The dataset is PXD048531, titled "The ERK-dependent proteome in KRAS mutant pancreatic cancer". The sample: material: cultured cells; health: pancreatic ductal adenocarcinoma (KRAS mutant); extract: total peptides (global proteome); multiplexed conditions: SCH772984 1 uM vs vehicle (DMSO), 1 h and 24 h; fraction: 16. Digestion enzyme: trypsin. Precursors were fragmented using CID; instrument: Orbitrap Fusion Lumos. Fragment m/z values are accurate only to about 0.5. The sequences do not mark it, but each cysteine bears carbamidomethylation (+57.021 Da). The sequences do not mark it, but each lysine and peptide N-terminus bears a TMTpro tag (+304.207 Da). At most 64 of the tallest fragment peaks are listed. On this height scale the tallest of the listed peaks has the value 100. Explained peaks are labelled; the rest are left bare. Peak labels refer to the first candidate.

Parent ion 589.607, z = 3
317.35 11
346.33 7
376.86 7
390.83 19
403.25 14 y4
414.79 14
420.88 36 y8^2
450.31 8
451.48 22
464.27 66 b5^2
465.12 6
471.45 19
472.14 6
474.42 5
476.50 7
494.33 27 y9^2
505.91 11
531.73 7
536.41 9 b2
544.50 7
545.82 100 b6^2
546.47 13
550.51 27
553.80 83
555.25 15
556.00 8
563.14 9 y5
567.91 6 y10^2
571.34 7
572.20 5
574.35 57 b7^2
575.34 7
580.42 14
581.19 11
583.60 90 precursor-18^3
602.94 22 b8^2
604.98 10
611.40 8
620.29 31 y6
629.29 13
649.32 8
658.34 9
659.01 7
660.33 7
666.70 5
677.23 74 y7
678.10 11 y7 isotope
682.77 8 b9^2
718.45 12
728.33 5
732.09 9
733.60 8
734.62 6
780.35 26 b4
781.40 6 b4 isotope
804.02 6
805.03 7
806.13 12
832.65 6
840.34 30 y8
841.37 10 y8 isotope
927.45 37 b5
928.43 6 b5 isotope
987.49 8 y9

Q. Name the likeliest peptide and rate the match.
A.
#1 CAPFFYGGCGGNR (near certain, 99%)